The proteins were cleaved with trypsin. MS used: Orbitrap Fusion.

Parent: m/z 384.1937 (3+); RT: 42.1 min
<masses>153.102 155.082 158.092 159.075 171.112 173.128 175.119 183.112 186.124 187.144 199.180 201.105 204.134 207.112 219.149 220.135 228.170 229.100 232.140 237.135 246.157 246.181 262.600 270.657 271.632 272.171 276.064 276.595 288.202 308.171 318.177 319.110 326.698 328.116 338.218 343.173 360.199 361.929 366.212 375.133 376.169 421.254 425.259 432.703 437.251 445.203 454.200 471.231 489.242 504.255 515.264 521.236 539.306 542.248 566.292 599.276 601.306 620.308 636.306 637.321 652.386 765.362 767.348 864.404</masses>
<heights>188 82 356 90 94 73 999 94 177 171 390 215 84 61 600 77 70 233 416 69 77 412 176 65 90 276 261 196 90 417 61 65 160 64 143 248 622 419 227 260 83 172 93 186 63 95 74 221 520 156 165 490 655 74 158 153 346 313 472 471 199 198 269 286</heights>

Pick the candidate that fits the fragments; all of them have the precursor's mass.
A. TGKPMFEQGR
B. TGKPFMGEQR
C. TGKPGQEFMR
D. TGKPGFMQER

Final answer: A, TGKPMFEQGR. b and y ions matched: 10 for A, 6 for B, 5 for C and 5 for D.

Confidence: high, 99%
Explained peaks: y1-NH3 at 158.09; b2 at 159.08; y1 at 175.12; y2 at 232.14; y3-NH3 at 343.17; y3 at 360.20; b4-H2O at 366.21; PMF internal at 376.17; y7²⁺ at 432.70; y4-H2O at 471.23; y4 at 489.24; b5 at 515.26; y5 at 636.31; y6 at 767.35; y7 at 864.40